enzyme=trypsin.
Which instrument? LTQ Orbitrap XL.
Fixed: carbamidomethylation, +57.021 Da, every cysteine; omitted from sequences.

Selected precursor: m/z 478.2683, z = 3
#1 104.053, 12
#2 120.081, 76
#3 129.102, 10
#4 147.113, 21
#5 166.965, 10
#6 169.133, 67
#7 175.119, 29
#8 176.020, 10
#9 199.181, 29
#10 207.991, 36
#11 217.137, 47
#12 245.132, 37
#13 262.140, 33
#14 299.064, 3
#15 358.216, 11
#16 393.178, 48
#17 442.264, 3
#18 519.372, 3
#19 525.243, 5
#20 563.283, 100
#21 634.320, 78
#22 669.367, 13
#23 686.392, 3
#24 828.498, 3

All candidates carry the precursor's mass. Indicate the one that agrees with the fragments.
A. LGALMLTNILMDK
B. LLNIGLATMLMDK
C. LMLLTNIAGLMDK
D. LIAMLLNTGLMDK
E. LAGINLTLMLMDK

LMLLTNIAGLMDK, labeled C.

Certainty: 0.99
Assignments: 147.11 = y1; 262.14 = y2; 393.18 = y3; 563.28 = y5; 634.32 = y6; 245.13 = b2; 358.22 = b3; 686.39 = b6; 129.10 = y1-H2O; 669.37 = b6-NH3; 217.14 = a2; 442.26 = int. LLTN; 104.05 = imm(M)